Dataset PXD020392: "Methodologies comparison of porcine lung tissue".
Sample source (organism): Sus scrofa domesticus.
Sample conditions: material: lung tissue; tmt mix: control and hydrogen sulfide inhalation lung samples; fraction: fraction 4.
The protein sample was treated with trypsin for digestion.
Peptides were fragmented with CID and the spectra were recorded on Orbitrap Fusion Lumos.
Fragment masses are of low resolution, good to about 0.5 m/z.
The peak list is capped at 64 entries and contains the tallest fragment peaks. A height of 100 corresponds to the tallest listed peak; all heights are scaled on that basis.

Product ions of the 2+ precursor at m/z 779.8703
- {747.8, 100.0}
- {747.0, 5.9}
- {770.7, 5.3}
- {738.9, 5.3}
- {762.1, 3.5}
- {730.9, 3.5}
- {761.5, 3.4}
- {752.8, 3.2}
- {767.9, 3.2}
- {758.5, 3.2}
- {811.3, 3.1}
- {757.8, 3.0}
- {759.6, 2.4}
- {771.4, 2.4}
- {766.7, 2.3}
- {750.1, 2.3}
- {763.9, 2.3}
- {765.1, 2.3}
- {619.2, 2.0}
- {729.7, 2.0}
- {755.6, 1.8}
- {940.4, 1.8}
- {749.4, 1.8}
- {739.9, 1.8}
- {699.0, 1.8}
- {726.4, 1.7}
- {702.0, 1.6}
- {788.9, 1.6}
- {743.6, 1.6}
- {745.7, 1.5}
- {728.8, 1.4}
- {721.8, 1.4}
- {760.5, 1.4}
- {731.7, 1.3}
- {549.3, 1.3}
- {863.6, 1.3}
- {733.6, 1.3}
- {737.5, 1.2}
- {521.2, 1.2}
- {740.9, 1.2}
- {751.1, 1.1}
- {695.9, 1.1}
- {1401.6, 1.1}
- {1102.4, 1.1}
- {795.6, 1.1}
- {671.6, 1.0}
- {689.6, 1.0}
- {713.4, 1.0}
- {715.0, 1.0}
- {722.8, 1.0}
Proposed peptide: (tmt)-YGVM(ox)DESTAQGR - 90%
Precursor error: -2.3 ppm
Backbone bonds with an ion: 2 of 11
Residues whose order the peaks leave open: Y1-D5, S7-R12
Fragment matches: [(619.2, "y6"), (770.7, "parent-H2O(2+)"), (811.3, "b5")]